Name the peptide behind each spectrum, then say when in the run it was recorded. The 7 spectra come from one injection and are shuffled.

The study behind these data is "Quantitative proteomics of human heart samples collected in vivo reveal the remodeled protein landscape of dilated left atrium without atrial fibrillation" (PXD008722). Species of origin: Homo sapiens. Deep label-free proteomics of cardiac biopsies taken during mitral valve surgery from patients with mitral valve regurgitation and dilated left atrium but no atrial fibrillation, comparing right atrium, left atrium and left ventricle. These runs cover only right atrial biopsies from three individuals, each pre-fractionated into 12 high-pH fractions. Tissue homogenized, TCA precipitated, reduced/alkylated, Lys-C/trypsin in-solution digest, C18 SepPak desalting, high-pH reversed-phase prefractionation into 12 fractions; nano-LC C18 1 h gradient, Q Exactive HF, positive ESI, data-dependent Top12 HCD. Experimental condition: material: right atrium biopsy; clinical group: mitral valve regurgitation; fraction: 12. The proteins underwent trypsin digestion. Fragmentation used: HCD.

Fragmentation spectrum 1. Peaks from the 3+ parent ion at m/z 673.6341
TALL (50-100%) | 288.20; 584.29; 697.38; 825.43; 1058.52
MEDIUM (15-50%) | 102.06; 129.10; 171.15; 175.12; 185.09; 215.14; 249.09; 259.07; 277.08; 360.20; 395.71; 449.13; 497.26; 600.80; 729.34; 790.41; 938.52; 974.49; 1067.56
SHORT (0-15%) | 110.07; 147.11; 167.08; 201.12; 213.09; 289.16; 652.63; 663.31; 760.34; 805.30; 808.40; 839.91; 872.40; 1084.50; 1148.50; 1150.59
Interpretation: M[Oxidation]EGDLNEM[Oxidation]EIQLSHANR - near certain
Ions assigned: 825.43 y7, 584.29 y5, 697.38 y6, 938.52 y8, 249.09 a2, 277.08 b2, 497.26 y4, 175.12 y1, 1067.56 y9, 360.20 y3, 259.07 b2-H2O, 102.06 E immonium, 729.34 y12^2, 449.13 b4, 808.40 y7-NH3, 110.07 H immonium, 1150.59 y10-CH4SO, 289.16 y2, 213.09 b2-CH4SO, 201.12 internal LS, 805.30 b7, 663.31 y11-H2O^2
RT (min): 32.9

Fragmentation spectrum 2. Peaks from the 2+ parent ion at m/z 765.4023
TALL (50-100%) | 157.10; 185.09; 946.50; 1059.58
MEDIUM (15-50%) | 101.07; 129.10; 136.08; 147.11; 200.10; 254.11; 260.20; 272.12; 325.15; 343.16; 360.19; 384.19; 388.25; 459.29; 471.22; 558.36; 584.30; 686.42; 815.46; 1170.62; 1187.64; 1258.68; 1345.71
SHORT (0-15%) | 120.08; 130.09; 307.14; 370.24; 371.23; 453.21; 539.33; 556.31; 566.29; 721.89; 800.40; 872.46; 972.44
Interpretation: SPSAQLMEQVAQLK - near certain
Ions assigned: 946.50 y8, 1059.58 y9, 185.09 b2, 157.10 a2, 815.46 y7, 459.29 y4, 254.11 b3-H2O, 1187.64 y10, 325.15 b4-H2O, 1345.71 y12, 471.22 b5, 272.12 b3, 1170.62 y10-NH3, 1258.68 y11, 260.20 y2, 686.42 y6, 129.10 y1-H2O, 584.30 b6, 147.11 y1, 101.07 Q immonium, 558.36 y5, 343.16 b4, 388.25 y3, 200.10 internal AQ, 384.19 internal PSAQ, 972.44 b9, 453.21 b5-H2O, 130.09 y1-NH3, 721.89 y13^2, 371.23 y3-NH3, 556.31 a6, 370.24 y3-H2O, 566.29 b6-H2O
RT (min): 50.8

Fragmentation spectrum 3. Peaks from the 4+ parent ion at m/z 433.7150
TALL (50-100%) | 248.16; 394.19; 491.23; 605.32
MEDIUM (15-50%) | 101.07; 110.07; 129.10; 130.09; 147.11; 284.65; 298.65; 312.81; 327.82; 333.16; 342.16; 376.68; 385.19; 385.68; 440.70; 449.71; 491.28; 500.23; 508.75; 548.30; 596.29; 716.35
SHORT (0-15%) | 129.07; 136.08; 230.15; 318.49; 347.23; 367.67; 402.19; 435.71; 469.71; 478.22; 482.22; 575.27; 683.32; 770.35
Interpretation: GRASSHSSQTQGGGSVTK - near certain
Ions assigned: 605.32 y7, 491.23 b10-H2O^2, 248.16 y2, 440.70 b9-H2O^2, 449.71 b9^2, 376.68 b8-H2O^2, 129.10 y1-H2O, 342.16 b7^2, 596.29 b6, 716.35 y8-NH3, 385.68 b8^2, 101.07 Q immonium, 548.30 y6, 147.11 y1, 491.28 y5, 298.65 b6^2, 110.07 H immonium, 500.23 b10^2, 333.16 b7-H2O^2, 130.09 y1-NH3, 683.32 b7, 230.15 y2-H2O, 347.23 y3, 770.35 b8
RT (min): 5.5

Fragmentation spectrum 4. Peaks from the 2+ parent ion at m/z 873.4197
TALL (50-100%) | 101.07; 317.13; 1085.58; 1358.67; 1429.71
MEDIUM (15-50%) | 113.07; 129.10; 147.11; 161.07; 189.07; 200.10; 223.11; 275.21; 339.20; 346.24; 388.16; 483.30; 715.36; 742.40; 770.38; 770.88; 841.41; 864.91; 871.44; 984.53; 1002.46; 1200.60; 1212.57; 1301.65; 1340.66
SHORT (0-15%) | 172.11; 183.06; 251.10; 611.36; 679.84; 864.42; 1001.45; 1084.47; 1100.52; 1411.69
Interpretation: GMQAGTDTLEMQHAKK - near certain
Ions assigned: 1358.67 y12, 101.07 Q immonium, 317.13 b3, 1429.71 y13, 1085.58 y9, 1200.60 y10, 770.88 y14-NH3^2, 871.44 y7, 189.07 b2, 483.30 y4, 1301.65 y11, 129.10 y1-H2O, 161.07 a2, 984.53 y8, 742.40 y6, 388.16 b4, 147.11 y1, 770.38 y14-H2O^2, 346.24 y3, 864.91 p-NH3^2, 1340.66 y12-H2O, 275.21 y2, 200.10 internal QA, 715.36 y13^2, 1411.69 y13-H2O, 679.84 y12^2, 611.36 y5, 864.42 p-H2O^2, 172.11 internal QA-CO
RT (min): 17.5

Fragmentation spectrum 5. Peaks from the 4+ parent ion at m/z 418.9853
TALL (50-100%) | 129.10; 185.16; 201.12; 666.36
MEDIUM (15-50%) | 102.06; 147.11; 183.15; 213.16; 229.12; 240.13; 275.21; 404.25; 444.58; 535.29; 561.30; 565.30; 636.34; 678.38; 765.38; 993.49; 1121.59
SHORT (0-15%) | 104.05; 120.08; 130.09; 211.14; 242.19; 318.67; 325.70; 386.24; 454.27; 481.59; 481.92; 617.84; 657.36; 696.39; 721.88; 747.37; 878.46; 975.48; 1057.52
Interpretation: IVEPLKDIETMEKK - near certain
Ions assigned: 201.12 internal VE-CO, 129.10 y1-H2O, 666.36 y11^2, 185.16 a2, 229.12 internal VE, 636.34 y5, 183.15 internal PL-CO, 993.49 y8, 275.21 y2, 102.06 E immonium, 535.29 y4, 561.30 y9^2, 1121.59 y9, 213.16 b2, 147.11 y1, 765.38 y6, 444.58 y11^3, 404.25 y3, 386.24 y3-H2O, 617.84 y10^2, 454.27 internal PLKD, 211.14 internal PL, 878.46 y7, 130.09 y1-NH3, 318.67 y5^2, 721.88 y12-H2O^2, 747.37 y6-H2O, 696.39 internal PLKDIE, 242.19 internal LK, 104.05 M immonium, 975.48 y8-H2O, 657.36 y11-H2O^2
RT (min): 39.6

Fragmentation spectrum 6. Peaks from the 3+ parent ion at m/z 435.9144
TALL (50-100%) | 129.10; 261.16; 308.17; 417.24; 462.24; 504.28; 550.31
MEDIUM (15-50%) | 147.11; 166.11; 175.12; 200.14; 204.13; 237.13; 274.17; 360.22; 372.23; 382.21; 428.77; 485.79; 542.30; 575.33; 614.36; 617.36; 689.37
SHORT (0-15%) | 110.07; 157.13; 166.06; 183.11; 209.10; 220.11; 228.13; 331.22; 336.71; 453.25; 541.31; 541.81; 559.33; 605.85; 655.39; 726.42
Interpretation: VHAPGLNLSGVGGK - near certain
Ions assigned: 504.28 y6, 261.16 y3, 129.10 y1-H2O, 417.24 y5, 308.17 b3, 462.24 b5, 689.37 b7, 237.13 b2, 575.33 b6, 617.36 y7, 382.21 internal PGLN, 204.13 y2, 360.22 y4, 200.14 internal LN-CO, 147.11 y1, 228.13 internal LN, 209.10 internal HA, 110.07 H immonium
RT (min): 30.8

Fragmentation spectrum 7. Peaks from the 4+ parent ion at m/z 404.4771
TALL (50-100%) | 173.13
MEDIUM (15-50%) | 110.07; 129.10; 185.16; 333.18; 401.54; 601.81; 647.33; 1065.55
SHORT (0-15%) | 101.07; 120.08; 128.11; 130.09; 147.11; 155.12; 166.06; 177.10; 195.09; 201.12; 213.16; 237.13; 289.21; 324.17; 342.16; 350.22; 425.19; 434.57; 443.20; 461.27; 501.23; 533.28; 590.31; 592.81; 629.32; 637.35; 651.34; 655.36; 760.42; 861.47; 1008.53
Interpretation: TVIVHGFTLGEKGEK - near certain
Ions assigned: 173.13 a2, 647.33 y6, 110.07 H immonium, 601.81 y11^2, 129.10 y1-H2O, 185.16 internal VI-CO, 401.54 y11^3, 1065.55 y10, 333.18 y3, 461.27 y4, 195.09 internal HG, 237.13 internal VH, 201.12 b2, 147.11 y1, 760.42 y7, 861.47 y8, 213.16 internal VI, 130.09 y1-NH3, 533.28 y10^2, 350.22 internal IVH, 443.20 internal HGFT, 324.17 y6^2, 120.08 F immonium, 592.81 y11-H2O^2, 434.57 y12^3, 1008.53 y9, 651.34 y12^2, 590.31 y5, 629.32 y6-H2O, 342.16 internal HGF
RT (min): 29.1